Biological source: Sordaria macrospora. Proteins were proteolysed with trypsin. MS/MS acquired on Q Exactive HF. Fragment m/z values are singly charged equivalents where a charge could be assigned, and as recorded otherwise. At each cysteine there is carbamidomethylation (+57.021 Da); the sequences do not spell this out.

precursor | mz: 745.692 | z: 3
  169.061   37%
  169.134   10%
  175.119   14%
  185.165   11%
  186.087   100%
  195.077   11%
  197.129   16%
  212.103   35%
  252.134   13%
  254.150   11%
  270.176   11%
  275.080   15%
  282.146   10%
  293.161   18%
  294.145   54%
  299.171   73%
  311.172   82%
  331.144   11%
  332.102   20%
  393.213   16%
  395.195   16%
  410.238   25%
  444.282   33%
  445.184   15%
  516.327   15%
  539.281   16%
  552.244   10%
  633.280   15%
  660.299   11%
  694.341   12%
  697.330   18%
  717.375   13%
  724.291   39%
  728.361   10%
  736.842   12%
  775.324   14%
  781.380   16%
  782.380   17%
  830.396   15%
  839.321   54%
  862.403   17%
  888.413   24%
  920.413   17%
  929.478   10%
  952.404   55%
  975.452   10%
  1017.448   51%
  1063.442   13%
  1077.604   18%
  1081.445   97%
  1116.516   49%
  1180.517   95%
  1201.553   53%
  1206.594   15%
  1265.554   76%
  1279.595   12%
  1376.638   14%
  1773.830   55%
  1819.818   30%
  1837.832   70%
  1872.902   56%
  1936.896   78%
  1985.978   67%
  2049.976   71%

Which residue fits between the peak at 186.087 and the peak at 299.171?
The interval measures 113.084 and matches leucine or isoleucine (L/I), residue mass 113.084.

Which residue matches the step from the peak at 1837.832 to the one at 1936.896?
The step is 99.064; valine (V) has residue mass 99.068 and matches it.

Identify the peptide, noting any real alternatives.
GQLVNCGLKPEEESGELTM(ox)K
Posterior probability: 99%

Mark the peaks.
294.145 is y2, 395.195 is y3, 694.341 is y6, 781.380 is y7, 1265.554 is y11, 633.280 is y11^2, 697.330 is y12^2, 782.380 is y14^2, 862.403 is y15^2, 1837.832 is y16, 1936.896 is y17, 2049.976 is y18, 186.087 is b2, 299.171 is b3, 444.282 is y4-CH4SO, 717.375 is y7-CH4SO, 1201.553 is y11-CH4SO, 1376.638 is y12-NH3, 830.396 is y15-CH4SO^2, 1773.830 is y16-CH4SO, 1819.818 is y16-H2O, 1872.902 is y17-CH4SO, 1985.978 is y18-CH4SO, 169.061 is b2-NH3, 282.146 is b3-NH3, 331.144 is internal-CGL, 332.102 is internal-NCG, 445.184 is internal-NCGL

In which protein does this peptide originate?
Branched-chain-amino-acid aminotransferase (SMACR_03391, A0A8S8ZV85), residues 364 to 383.

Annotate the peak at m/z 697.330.
The peak at m/z 697.330 is assigned to y12^2, which represents the last 12 residues (KPEEESGELTMK), charge 2+.

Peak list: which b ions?
b2 and b3.

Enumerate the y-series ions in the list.
y2, y3, y6, y7, y11, y12, y14, y15, y16, y17 and y18.